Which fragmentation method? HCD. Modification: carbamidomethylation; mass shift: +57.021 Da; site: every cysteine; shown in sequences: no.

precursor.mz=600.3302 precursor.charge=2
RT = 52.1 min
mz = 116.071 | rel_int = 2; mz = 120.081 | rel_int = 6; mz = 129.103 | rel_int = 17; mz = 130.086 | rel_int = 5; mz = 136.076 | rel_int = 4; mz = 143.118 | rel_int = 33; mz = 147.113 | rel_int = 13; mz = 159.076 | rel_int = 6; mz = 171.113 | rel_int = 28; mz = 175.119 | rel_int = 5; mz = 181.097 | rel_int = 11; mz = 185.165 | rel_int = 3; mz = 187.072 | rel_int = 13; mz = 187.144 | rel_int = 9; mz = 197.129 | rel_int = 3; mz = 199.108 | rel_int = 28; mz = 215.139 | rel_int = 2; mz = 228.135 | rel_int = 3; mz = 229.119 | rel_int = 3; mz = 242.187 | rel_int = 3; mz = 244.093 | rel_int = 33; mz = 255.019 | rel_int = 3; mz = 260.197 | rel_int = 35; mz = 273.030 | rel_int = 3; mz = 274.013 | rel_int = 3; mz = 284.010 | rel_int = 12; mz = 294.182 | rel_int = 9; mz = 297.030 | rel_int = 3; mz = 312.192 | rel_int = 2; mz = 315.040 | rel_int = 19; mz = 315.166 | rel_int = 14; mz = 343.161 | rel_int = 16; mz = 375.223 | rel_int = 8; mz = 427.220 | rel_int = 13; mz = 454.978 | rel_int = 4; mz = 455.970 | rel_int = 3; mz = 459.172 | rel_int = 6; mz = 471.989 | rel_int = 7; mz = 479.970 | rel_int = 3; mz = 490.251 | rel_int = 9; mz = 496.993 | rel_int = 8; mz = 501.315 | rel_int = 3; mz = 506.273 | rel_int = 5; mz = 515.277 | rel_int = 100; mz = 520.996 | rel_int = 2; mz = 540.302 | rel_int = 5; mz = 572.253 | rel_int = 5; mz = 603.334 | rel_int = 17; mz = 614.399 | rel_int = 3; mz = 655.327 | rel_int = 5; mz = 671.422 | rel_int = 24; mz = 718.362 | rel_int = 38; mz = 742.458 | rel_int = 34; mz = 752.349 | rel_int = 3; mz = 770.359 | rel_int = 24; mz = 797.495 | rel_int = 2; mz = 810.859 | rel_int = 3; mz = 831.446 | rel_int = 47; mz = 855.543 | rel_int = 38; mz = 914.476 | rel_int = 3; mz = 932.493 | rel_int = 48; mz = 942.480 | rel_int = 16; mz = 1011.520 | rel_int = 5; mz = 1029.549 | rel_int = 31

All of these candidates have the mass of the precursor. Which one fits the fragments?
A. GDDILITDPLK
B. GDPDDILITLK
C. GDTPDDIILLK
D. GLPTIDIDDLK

Best fit: D
Count of matched b and y ions: 2 for A, 2 for B, 2 for C and 11 for D.

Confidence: 0.99
Peaks accounted for: {"y1": 147.113, "y2": 260.197, "y3": 375.223, "y4": 490.251, "y5": 603.334, "y6": 718.362, "y7": 831.446, "y8": 932.493, "y9": 1029.549, "y9++": 515.277, "b2": 171.113, "y1-H2O": 129.103, "y1-NH3": 130.086, "y2-H2O": 242.187, "y8-H2O": 914.476, "y9-H2O++": 506.273, "a2": 143.118, "internal-PT-H2O": 181.097, "internal-TI-CO": 187.144, "internal-TI-H2O": 197.129, "internal-PT": 199.108, "internal-TI": 215.139, "internal-ID": 229.119, "internal-LPT-H2O": 294.182, "internal-LPT": 312.192, "internal-PTID": 427.220, "internal-DIDD": 459.172, "internal-PTIDI": 540.302, "internal-PTIDID": 655.327}